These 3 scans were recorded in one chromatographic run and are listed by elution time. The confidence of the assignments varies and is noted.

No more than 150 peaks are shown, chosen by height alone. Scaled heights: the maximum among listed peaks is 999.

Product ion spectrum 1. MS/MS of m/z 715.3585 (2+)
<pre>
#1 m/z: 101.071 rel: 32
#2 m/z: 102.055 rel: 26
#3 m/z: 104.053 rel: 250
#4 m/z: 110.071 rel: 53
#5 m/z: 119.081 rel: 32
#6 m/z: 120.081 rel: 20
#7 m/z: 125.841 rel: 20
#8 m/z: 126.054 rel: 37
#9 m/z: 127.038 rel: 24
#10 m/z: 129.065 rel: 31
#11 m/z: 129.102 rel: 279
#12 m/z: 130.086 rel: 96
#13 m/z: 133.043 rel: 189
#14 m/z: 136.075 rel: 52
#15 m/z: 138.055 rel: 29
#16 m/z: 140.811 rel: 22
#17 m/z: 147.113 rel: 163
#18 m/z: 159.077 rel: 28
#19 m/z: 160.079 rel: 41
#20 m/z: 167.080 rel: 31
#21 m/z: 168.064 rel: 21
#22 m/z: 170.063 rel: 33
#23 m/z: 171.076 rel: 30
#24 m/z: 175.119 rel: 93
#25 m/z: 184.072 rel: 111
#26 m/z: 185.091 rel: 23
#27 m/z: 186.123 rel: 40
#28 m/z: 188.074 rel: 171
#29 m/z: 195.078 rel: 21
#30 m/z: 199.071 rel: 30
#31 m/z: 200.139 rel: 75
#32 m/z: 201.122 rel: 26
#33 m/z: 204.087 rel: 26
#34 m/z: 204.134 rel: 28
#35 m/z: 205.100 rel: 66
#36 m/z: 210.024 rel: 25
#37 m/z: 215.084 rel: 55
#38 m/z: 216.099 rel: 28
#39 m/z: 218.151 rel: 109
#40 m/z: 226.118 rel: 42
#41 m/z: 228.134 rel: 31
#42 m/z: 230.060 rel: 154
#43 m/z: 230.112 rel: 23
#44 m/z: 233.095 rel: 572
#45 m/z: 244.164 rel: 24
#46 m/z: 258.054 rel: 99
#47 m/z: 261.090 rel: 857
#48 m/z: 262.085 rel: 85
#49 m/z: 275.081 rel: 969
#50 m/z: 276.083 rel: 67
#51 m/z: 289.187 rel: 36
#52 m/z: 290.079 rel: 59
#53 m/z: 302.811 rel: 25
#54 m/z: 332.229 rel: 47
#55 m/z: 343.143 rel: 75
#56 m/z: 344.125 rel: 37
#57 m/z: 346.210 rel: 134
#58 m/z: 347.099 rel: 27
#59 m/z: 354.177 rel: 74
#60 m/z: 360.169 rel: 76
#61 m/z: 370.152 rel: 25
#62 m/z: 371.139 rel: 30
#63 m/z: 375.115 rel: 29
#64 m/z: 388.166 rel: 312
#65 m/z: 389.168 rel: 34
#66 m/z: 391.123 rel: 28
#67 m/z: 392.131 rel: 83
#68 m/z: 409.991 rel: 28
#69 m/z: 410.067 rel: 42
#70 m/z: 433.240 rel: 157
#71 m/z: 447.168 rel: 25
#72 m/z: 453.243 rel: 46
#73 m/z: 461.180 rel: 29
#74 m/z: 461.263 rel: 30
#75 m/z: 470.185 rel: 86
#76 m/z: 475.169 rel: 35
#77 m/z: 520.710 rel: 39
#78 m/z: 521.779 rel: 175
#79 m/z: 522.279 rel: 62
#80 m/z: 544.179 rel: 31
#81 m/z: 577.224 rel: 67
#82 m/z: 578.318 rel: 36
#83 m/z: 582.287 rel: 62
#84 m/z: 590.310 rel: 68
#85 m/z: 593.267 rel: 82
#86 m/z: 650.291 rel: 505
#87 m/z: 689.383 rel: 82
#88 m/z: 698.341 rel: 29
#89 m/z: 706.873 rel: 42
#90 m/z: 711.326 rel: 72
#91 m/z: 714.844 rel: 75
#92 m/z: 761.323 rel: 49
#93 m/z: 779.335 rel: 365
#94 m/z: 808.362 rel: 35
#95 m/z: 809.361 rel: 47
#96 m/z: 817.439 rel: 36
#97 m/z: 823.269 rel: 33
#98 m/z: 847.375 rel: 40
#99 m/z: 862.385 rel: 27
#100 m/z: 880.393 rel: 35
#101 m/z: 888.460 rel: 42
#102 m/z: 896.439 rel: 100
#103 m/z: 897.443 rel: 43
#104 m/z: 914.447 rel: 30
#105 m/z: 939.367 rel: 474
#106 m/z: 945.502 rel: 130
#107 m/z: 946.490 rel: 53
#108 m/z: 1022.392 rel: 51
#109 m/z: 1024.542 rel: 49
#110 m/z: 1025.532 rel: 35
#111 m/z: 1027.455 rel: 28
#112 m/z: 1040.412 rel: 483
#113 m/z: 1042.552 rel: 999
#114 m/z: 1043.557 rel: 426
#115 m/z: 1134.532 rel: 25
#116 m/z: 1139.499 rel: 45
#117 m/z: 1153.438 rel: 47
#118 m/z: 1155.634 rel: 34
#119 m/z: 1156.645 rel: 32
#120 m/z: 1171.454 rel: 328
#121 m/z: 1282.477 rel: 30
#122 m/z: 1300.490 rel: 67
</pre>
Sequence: no confident match

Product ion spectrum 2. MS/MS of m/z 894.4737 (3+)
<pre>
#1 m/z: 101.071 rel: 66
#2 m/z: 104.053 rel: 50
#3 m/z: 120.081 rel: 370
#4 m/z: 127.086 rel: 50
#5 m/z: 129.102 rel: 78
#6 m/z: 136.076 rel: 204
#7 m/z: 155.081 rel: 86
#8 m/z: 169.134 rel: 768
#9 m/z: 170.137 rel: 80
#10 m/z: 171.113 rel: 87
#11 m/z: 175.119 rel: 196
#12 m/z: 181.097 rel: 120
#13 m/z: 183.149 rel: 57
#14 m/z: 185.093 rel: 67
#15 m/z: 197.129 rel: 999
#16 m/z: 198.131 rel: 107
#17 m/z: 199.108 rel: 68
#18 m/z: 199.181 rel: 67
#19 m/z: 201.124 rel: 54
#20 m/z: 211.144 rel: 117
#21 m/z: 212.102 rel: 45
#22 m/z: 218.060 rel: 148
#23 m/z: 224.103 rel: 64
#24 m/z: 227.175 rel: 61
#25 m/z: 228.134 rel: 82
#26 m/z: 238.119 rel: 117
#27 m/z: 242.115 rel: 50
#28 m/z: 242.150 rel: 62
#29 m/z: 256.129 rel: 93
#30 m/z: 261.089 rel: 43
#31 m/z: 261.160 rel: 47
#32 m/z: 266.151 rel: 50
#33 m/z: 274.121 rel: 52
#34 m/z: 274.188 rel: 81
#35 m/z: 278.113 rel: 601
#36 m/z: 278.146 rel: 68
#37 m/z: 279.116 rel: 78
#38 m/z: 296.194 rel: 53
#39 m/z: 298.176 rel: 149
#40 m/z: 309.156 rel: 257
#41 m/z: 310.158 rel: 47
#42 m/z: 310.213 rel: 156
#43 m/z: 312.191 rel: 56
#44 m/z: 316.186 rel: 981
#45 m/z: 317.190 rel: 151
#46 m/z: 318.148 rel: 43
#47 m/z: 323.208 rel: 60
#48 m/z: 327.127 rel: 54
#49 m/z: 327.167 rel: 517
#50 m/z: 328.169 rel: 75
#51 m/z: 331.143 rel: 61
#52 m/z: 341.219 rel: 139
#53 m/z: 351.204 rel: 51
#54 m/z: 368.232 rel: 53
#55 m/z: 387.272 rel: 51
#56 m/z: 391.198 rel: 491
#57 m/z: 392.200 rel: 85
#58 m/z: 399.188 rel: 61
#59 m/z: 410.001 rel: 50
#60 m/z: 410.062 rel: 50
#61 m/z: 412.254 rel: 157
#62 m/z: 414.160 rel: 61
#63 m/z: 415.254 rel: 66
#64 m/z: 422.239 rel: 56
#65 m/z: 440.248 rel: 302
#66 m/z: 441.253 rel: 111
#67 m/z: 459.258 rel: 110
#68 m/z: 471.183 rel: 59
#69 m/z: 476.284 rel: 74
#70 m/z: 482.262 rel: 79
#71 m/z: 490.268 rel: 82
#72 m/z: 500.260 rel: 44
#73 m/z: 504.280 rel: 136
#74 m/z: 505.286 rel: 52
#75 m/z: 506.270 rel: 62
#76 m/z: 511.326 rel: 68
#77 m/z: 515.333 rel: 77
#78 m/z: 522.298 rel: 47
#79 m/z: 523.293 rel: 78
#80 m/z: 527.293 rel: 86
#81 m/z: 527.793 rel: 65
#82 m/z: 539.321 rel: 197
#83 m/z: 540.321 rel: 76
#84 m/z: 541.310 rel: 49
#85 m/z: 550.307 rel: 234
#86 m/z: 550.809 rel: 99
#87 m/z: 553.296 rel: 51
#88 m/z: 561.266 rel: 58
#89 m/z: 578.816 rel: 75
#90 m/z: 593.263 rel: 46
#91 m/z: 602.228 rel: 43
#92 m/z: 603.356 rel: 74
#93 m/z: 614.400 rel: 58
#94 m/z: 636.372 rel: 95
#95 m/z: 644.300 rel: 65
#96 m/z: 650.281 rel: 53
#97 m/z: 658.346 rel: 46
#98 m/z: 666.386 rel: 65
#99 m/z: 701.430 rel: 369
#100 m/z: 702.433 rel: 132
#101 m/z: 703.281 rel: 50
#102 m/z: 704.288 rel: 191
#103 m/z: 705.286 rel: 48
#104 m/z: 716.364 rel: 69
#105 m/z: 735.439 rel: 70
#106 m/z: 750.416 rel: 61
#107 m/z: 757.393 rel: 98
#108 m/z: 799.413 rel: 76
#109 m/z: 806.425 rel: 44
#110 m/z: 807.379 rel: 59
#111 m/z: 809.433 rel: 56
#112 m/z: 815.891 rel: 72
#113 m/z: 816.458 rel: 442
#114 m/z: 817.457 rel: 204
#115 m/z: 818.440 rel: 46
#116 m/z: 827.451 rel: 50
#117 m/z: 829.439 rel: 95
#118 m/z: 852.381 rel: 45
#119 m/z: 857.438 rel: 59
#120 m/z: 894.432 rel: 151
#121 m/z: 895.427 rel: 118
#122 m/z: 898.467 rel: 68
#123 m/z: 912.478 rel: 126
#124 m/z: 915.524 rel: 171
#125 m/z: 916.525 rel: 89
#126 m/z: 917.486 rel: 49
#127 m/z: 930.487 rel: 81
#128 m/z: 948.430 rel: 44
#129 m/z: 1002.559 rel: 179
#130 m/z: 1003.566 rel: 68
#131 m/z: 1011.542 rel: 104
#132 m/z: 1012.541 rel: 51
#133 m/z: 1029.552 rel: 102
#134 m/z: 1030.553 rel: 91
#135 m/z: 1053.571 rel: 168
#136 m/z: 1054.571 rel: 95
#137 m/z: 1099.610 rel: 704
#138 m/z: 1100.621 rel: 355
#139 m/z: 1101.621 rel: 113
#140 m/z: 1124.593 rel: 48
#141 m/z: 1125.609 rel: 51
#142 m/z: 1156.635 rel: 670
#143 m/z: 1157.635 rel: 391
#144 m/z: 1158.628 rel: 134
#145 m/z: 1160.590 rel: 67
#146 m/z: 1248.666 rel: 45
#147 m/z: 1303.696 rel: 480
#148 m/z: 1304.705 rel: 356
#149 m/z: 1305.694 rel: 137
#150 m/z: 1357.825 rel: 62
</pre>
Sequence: YNLIVSTFAGPTIFGPSVDSVQLVR picked at isotope +1 - fairly confident
Chemical formula: C124H194N30O36
Bond coverage: 16 of 24
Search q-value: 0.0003
Ions assigned: y1 = 175.119 | y2 = 274.188 | y3 = 387.272 | y4 = 515.333 | y5 = 614.400 | y6 = 701.430 | y7 = 816.458 | y8 = 915.524 | y9 = 1002.559 | y10 = 1099.610 | y10++ = 550.307 | y11 = 1156.635 | y11++ = 578.816 | y12 = 1303.696 | b2 = 278.113 | b3 = 391.198 | b4 = 504.280 | b5 = 603.356 | y10-H2O++ = 541.310 | y14-H2O++ = 750.416 | y16-H2O++ = 827.451 | b2-NH3 = 261.089 | a4 = 476.284 | GPS-H2O internal = 224.103 | GPT-H2O internal = 238.119 | GPS internal = 242.115 | GPT internal = 256.129 | PTI internal = 312.191 | AGPT internal = 327.167 | NLI internal = 341.219 | PSVD internal = 399.188 | PTIF internal = 459.258 | immonium Q = 101.071 | immonium F = 120.081 | immonium Y = 136.076 | b2 isotope = 279.116 | AGPT internal isotope = 328.169 | b3 isotope = 392.200 | b4 isotope = 505.286 | y10++ isotope = 550.809 | y6 isotope = 702.433 | y7 isotope = 817.457 | y8 isotope = 916.525 | y9 isotope = 1003.566 | y10 isotope = 1100.621 | y10 2nd isotope = 1101.621 | y11 isotope = 1157.635 | y11 2nd isotope = 1158.628 | y12 isotope = 1304.705

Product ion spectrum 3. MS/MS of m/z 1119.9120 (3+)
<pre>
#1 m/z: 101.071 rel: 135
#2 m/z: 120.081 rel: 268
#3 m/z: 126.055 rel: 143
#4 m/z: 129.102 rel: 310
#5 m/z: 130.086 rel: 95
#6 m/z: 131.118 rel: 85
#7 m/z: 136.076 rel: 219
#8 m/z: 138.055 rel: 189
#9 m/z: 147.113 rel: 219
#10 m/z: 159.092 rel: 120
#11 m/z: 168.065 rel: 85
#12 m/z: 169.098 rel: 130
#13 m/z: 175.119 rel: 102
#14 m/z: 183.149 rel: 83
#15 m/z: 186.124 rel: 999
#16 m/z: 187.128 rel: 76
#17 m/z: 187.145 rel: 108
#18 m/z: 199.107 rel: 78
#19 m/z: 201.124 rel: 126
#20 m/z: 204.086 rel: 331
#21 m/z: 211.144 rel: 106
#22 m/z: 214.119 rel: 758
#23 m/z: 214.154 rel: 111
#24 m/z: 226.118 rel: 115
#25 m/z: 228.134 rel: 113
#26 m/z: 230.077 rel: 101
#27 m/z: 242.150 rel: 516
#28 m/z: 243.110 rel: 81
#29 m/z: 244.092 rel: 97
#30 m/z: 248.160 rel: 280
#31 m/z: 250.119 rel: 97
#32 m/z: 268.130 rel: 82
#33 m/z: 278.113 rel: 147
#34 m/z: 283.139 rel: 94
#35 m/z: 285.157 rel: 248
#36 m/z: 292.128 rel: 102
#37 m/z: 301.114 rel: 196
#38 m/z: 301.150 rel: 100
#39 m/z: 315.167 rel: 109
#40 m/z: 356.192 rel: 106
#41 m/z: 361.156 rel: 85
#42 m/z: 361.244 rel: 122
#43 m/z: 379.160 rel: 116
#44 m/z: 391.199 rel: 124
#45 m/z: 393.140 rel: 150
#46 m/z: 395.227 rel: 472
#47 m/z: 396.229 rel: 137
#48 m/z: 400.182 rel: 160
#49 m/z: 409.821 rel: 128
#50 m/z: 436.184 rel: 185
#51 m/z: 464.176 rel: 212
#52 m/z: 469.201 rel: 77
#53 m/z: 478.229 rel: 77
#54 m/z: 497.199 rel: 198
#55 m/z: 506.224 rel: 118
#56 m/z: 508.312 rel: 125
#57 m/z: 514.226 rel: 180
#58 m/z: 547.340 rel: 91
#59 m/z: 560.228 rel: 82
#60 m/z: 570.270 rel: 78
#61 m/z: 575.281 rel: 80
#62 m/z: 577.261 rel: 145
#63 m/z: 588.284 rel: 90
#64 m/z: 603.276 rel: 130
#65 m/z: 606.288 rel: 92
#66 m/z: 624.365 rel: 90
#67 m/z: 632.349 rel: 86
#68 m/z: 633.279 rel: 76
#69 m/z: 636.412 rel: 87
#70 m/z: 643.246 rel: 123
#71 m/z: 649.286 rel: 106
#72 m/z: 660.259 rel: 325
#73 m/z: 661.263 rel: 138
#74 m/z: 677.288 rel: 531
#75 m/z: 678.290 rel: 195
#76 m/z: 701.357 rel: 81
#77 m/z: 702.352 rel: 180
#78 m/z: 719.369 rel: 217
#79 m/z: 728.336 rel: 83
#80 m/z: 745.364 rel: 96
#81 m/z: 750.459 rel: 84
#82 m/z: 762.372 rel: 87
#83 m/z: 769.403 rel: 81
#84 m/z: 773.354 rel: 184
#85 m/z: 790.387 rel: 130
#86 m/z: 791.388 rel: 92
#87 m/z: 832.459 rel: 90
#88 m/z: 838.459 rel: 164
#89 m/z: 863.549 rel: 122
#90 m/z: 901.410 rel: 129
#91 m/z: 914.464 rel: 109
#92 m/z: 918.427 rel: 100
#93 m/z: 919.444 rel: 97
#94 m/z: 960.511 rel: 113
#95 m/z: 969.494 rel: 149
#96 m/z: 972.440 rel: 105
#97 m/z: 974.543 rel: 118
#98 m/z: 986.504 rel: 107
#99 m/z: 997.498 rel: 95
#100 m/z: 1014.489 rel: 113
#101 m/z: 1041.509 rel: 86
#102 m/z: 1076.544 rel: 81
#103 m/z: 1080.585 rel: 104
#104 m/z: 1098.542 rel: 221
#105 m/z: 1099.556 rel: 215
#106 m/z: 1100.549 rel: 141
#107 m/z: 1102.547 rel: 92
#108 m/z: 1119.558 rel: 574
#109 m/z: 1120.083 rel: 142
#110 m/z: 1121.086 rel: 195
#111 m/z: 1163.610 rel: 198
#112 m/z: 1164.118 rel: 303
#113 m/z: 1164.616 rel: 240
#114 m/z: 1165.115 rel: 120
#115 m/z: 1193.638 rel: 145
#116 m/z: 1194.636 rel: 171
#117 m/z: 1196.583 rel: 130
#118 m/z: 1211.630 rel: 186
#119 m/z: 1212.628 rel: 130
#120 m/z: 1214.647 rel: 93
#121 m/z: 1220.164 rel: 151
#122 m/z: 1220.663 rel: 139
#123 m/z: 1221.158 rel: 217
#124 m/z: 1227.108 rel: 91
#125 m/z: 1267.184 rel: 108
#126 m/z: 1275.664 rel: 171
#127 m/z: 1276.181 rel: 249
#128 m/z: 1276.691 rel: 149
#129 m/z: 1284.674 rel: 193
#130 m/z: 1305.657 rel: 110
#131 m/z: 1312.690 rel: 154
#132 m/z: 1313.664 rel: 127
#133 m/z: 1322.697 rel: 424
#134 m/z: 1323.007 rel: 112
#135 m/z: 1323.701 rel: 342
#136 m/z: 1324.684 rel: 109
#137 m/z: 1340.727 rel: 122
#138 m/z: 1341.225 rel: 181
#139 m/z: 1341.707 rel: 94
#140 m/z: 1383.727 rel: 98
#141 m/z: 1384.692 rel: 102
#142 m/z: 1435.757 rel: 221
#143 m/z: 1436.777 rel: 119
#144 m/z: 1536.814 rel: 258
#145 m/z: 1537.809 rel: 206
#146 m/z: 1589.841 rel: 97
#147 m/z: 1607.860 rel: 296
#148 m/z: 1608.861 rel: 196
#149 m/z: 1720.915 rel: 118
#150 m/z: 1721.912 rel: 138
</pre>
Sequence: NVADNYIQISSGFVQLATIENTDLNKIFTK picked at isotope +1 - confident
Chemical formula: C150H238N38O49
Bond coverage: 22 of 29
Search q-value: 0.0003
Ions assigned: y1 = 147.113 | y2 = 248.160 | y3 = 395.227 | y4 = 508.312 | y5 = 636.412 | y6 = 750.459 | y7 = 863.549 | y10 = 1193.638 | y11 = 1322.697 | y12 = 1435.757 | y13 = 1536.814 | y14 = 1607.860 | y15 = 1720.915 | y17++ = 974.543 | y21++ = 1163.610 | y22++ = 1220.164 | y24++ = 1340.727 | b2 = 214.119 | b3 = 285.157 | b4 = 400.182 | b5 = 514.226 | b6 = 677.288 | b7 = 790.387 | b8 = 918.427 | y1-H2O = 129.102 | y1-NH3 = 130.086 | y11-NH3 = 1305.657 | y14-H2O = 1589.841 | y22-NH3++ = 1211.630 | y23-NH3++ = 1275.664 | b3-NH3 = 268.130 | b5-NH3 = 497.199 | b6-NH3 = 660.259 | b7-NH3 = 773.354 | b8-NH3 = 901.410 | b9-NH3 = 1014.489 | a2 = 186.124 | a7 = 762.372 | IS internal = 201.124 | IQ-CO internal = 214.154 | VQ internal = 228.134 | DN internal = 230.077 | IQ internal = 242.150 | EN internal = 244.092 | NY-CO internal = 250.119 | NY internal = 278.113 | SGF internal = 292.128 | ADN internal = 301.114 | SSGF internal = 379.160 | NYI internal = 391.199 | DNY internal = 393.140 | ADNY internal = 464.176 | DNYI internal = 506.224 | immonium Q = 101.071 | immonium F = 120.081 | immonium Y = 136.076 | a2 isotope = 187.128 | y3 isotope = 396.229 | b6-NH3 isotope = 661.263 | b6 isotope = 678.290 | b7 isotope = 791.388 | y21++ isotope = 1164.118 | y21++ 2nd isotope = 1164.616 | y21++ 3rd isotope = 1165.115 | y10 isotope = 1194.636 | y22++ isotope = 1220.663 | y22++ 2nd isotope = 1221.158 | y11 isotope = 1323.701 | y24++ isotope = 1341.225 | y13 isotope = 1537.809 | y14 isotope = 1608.861 | y15 isotope = 1721.912

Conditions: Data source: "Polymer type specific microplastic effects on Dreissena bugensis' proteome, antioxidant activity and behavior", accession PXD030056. Source organism: Dreissena rostriformis bugensis. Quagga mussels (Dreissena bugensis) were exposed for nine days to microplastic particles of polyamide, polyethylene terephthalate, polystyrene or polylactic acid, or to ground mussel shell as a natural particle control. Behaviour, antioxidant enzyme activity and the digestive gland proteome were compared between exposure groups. Experimental condition: material: digestive gland. Cleaved with trypsin. Instrument = Q Exactive HF-X.